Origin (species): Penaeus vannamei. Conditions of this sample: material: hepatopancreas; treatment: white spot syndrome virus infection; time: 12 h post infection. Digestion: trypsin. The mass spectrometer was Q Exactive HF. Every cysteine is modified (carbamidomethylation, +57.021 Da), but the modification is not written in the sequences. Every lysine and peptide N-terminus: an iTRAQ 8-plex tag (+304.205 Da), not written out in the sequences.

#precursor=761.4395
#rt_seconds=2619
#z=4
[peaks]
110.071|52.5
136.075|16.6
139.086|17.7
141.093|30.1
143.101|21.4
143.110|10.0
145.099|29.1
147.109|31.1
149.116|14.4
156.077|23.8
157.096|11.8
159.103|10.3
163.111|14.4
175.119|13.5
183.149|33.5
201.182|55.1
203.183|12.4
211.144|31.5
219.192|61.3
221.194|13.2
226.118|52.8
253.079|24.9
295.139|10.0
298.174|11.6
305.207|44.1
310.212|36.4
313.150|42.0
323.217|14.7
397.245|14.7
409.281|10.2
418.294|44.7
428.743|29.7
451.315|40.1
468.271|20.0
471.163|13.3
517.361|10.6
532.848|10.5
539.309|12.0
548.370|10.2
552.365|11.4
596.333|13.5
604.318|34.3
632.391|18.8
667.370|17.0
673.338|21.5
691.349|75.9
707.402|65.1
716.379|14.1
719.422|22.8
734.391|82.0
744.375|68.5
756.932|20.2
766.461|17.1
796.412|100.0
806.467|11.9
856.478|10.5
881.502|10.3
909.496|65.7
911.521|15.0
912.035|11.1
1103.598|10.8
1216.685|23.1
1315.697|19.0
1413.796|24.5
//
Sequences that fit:
  YAGAEIPQSPIVVPVQSHVDVTK (0.90)
Chemical formula: C124[13C]14H224N34[15N]2O40
Calculated mass: 3041.7011 Da
Precursor error: +9.1 ppm
Explained intensity: 36%
Bonds covered: 12 of 22
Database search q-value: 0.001
Species: Penaeus vannamei
Observed mass: 3041.729 Da
Specificity: one end was not made by the enzyme
Assignments: 451.315 (y1), 552.365 (y2), 766.461 (y4), 1413.796 (y10), 707.402 (y10 2+), 756.932 (y11 2+), 806.467 (y12 2+), 468.271 (b1), 539.309 (b2), 596.333 (b3), 667.370 (b4), 796.412 (b5), 909.496 (b6), 881.502 (a6), 295.139 (internal PQS-H2O), 298.174 (internal SPI), 310.212 (internal PIV), 313.150 (internal PQS), 397.245 (internal SPIV), 409.281 (internal PIVV), 110.071 (imm H), 136.075 (imm Y)